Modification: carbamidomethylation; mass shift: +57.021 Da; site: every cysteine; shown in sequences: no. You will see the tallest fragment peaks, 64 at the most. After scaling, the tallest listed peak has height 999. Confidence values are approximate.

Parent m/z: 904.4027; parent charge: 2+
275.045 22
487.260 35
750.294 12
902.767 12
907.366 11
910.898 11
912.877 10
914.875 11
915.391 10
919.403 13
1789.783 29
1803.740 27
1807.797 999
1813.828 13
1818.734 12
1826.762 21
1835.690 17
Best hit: GGGSCSGSVGGGGSGSLPSQR
Confidence in the match: 0.60
Neutral mass: 1806.791 Da
Peaks accounted for: 487.260 = y4 | 1807.797 = p

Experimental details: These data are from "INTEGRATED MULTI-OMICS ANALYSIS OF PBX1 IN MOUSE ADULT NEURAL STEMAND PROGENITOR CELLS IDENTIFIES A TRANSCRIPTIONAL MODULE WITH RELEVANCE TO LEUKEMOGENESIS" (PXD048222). The sample under study is from Mus musculus. Proteins lysed in SDS/urea, reduced with TCEP, alkylated with iodoacetamide, digested on S-Trap micro columns with trypsin/Lys-C, desalted on C18 SPE; LC-MS/MS on timsTOF Pro 2; replicate 1 in one batch, replicates 2-3 in a second batch. Peptides were produced with trypsin as the protease. Acquisition instrument: timsTOF Pro 2. These are deconvoluted peaks, so an ion of higher charge, the precursor included, can appear at its 1+ m/z.